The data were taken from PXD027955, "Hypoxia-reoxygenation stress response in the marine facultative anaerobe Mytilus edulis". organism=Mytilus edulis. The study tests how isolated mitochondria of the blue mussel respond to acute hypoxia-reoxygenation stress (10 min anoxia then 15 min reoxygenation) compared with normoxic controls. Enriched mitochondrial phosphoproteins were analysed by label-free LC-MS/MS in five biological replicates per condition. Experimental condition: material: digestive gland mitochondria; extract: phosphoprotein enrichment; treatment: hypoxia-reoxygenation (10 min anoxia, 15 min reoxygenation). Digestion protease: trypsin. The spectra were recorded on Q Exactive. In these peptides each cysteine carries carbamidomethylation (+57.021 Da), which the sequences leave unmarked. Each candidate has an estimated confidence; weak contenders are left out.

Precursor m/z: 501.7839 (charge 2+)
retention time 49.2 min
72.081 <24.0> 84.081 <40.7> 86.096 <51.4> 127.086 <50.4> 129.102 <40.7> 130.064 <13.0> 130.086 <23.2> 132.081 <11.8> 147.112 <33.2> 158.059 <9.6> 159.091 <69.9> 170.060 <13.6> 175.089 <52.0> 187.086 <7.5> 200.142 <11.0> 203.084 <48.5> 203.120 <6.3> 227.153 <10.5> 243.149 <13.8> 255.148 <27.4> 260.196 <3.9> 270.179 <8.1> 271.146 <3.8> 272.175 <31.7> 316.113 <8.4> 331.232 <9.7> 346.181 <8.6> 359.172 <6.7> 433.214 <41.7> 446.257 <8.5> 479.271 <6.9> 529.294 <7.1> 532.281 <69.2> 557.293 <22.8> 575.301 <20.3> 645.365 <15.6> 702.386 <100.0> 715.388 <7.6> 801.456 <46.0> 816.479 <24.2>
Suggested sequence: WLKEDALK (confidence 99%)
Mods: none
Calculated mass: 1001.5546 Da
Precursor mass error: -1.3 ppm
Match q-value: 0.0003
Taxon: Mytilus edulis
Measured neutral mass: 1001.553 Da
Fragment matches: 84.08 imm. K-NH3 | 86.10 imm. L/I | 129.10 y1-H2O | 130.09 y1-NH3 | 147.11 y1 | 159.09 imm. W | 260.20 y2 | 272.18 a2 | 316.11 int(EDA) | 331.23 y3 | 446.26 y4 | 557.29 y5-H2O | 575.30 y5 | 816.48 y7
Probable second peptide in the scan: AMVGIVSGGGR, charge 2, m/z 502.27; its peaks: 203.08 b2 | 346.18 y4 | 359.17 b4 | 433.21 y5 | 532.28 y6 | 645.37 y7 | 702.39 y8 | 801.46 y9